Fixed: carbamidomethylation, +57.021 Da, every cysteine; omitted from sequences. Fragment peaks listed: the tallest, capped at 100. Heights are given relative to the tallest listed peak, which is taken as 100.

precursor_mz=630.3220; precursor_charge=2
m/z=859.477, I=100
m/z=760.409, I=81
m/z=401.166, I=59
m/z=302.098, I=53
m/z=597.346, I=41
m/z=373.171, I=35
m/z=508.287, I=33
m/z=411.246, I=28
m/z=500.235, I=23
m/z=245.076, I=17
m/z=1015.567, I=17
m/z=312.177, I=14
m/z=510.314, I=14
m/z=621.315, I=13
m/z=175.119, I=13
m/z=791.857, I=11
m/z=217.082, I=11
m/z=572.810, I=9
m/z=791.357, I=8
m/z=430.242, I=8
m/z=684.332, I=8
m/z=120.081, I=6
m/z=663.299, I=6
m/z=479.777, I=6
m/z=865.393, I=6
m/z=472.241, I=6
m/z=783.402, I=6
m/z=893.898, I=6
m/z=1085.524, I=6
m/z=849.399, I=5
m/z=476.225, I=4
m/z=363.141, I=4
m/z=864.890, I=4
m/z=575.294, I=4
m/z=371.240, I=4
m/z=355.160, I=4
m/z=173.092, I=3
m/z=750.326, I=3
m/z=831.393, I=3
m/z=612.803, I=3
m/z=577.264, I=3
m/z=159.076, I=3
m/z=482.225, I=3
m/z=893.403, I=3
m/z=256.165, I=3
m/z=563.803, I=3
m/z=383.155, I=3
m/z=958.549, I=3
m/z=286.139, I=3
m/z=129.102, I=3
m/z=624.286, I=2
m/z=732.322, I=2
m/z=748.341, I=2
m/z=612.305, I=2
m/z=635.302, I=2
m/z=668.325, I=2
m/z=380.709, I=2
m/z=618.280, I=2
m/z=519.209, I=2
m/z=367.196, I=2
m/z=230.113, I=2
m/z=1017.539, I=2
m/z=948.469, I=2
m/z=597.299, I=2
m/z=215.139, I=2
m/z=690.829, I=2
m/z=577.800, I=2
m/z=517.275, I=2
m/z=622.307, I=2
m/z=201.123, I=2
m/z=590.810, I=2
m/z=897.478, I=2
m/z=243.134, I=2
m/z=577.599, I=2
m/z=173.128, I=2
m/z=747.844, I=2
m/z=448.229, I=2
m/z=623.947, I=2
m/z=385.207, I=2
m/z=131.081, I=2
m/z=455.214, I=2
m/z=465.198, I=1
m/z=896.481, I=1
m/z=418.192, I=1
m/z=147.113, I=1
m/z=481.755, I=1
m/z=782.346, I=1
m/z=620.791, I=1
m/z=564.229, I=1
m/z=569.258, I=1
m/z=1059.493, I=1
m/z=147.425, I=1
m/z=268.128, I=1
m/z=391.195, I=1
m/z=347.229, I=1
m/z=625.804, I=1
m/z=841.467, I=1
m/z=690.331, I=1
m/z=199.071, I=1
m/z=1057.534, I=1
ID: DEGVVYSVVHR
Confidence: very strong, 99%
Other contenders: n/a
Formula: C55H86N16O18
Precursor mass error: -0.9 ppm
Observed mass: 1258.629 Da
Residues whose order the peaks leave open: none
Interpreted peaks: y(1) at 175.12 | a(2) at 217.08 | b(2) at 245.08 | int(GVV) at 256.17 | int(EGV-H2O) at 268.13 | int(EGV) at 286.14 | b(3) at 302.10 | y(2) at 312.18 | a(4) at 373.17 | y(6)++ at 380.71 | b(4)-H2O at 383.16 | int(EGVV) at 385.21 | b(4) at 401.17 | y(3) at 411.25 | y(7)++ at 430.24 | a(5) at 472.24 | y(8)++ at 479.78 | b(5)-H2O at 482.23 | b(5) at 500.24 | y(9)++ at 508.29 | y(4) at 510.31 | y(10)-H2O++ at 563.80 | y(10)++ at 572.81 | y(5) at 597.35 | prec-H2O++ at 621.32 | a(6) at 635.30 | b(6) at 663.30 | b(7)-H2O at 732.32 | b(7) at 750.33 | y(6) at 760.41 | b(8)-H2O at 831.39 | y(7)-H2O at 841.47 | b(8) at 849.40 | y(7) at 859.48 | b(9) at 948.47 | y(8) at 958.55 | y(9) at 1015.57 | a(10) at 1057.53 | b(10) at 1085.52

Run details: Experimental condition: run type: standard. MS2 fragmentation method: HCD. These are synthetic peptides, not a digest.